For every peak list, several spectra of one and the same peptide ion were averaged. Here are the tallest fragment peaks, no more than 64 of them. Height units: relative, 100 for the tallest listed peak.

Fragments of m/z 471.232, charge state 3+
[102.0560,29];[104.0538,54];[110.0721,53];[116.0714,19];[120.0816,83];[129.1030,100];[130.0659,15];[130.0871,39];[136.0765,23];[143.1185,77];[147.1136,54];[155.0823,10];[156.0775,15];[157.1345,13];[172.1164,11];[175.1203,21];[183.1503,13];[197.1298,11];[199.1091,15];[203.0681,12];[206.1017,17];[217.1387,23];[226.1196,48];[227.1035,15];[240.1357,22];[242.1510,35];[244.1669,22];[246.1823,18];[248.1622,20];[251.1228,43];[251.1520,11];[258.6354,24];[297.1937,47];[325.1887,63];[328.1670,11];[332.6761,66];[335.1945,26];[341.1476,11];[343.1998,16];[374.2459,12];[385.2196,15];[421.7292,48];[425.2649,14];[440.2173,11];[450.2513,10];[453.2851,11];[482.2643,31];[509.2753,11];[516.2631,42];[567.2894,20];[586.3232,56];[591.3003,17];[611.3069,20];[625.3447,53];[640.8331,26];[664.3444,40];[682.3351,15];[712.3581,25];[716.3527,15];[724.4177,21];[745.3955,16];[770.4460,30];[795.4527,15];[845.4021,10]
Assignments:
ion	m/z
immonium H	110.07
y5	625.34
a1	102.06
y6	724.42
y1	175.12
y7	795.45
y3	425.26
Match: EGVSDEAVAEHIR
Probability: 0.90
Mods: none
Chemical formula: C58H94N18O23
Calculated monoisotopic mass: 1410.6739 Da
Explained intensity: 11%
Cleavages seen: 5 of 12
Residues whose order the peaks leave open: E1-E6, A9-E10, H11-I12

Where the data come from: organism=Escherichia coli. Fragmentation = HCD.